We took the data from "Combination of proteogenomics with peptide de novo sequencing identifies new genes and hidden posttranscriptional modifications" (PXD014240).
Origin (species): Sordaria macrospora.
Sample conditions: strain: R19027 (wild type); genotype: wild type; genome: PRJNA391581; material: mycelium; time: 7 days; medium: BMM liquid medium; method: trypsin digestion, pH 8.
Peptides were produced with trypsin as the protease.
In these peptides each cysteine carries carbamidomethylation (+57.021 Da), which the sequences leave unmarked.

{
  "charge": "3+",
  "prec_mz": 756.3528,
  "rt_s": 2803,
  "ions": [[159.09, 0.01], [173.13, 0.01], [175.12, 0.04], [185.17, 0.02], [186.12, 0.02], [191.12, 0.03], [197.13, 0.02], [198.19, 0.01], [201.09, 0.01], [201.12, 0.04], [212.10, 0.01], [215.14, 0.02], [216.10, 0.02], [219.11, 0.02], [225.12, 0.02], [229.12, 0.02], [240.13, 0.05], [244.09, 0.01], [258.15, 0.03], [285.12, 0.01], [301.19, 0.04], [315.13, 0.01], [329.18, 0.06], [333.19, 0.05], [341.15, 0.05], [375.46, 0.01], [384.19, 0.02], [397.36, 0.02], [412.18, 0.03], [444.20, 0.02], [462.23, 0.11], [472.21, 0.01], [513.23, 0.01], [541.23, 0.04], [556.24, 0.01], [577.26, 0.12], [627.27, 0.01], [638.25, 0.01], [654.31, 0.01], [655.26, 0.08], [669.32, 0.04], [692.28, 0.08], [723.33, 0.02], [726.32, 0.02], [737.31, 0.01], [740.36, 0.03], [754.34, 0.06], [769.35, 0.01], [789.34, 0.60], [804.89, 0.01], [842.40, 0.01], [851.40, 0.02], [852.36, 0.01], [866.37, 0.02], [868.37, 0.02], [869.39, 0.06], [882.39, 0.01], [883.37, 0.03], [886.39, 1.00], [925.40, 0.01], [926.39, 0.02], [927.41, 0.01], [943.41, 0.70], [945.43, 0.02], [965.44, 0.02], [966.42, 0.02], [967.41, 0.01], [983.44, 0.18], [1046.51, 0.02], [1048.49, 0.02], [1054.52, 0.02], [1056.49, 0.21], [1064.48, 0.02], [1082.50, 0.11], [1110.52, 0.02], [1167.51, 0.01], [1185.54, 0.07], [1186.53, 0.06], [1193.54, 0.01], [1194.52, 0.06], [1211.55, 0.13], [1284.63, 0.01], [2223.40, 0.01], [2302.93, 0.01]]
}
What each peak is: 173.13 a2+ | 175.12 y1+ | 201.09 int(EA) | 201.12 b2+ | 212.10 int(PN) | 216.10 int(SGA) | 229.12 int(VE) | 240.13 b3-H2O+ | 244.09 int(NE) | 258.15 b3+ | 301.19 a4+ | 315.13 int(NEA) | 329.18 b4+ | 333.19 y3+ | 341.15 int(PNE) | 412.18 int(APNE) | 462.23 y4+ | 472.21 y9++ | 541.23 int(PNEAE) | 577.26 y5+ | 655.26 int(PNEAEN) | 669.32 b7+ | 692.28 y6+ | 723.33 b8-NH3+ | 740.36 b8+ | 789.34 y7+ | 851.40 b9-H2O+ | 852.36 b9-NH3+ | 868.37 y8-H2O+ | 869.39 b9+ | 886.39 y8+ | 925.40 y9-H2O+ | 926.39 y9-NH3+ | 943.41 y9+ | 965.44 b10-H2O+ | 966.42 b10-NH3+ | 983.44 b10+ | 1056.49 y10+ | 1064.48 b11-H2O+ | 1082.50 b11+ | 1185.54 y11+ | 1193.54 b12-H2O+ | 1194.52 b12-NH3+ | 1211.55 b12+
First choice: LSGAPNEAENVEIGPPDDESAR
Match probability: 0.99
Alternatives: none close
PTMs: none; Elemental formula: C93H147N27O39; Precursor mass error: +0.7 ppm; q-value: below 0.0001; Protein's organism: Sordaria macrospora